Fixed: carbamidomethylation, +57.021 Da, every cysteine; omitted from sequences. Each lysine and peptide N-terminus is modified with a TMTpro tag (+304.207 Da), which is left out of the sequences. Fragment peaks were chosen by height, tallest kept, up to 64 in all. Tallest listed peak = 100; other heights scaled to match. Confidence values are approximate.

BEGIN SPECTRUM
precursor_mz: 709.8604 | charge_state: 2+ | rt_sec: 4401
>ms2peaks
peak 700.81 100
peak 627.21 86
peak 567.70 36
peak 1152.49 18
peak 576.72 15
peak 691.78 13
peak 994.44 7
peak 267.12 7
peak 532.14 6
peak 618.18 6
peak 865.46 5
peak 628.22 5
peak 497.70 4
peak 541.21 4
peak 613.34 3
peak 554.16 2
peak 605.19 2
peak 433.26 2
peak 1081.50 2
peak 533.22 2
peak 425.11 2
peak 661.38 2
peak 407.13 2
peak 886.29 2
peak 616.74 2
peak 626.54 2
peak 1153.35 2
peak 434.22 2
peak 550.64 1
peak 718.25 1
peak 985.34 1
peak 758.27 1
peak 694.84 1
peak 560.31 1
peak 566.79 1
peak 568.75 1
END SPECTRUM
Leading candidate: EVQGFESATF - confident
PTMs: only the fixed ones
Elemental formula: C58[13C]7H96N12[15N]2O21
Calculated mass: 1417.7050 Da
Explained intensity: 44%
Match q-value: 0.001
Precursor neutral mass: 1417.706 Da
Peptide ends: one end was not made by the enzyme
Identified fragments: 267.12 is y2, 425.11 is y4, 554.16 is y5, 533.22 is b2, 661.38 is b3, 865.46 is b5, 994.44 is b6, 1081.50 is b7, 1152.49 is b8, 407.13 is y4-H2O, 700.81 is p-H2O++, 1153.35 is b8 13C

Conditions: Organism of origin: Homo sapiens. Digest: trypsin. Measured on Orbitrap Fusion Lumos (CID). Low-resolution MS/MS; allow 0.5 m/z on fragment masses.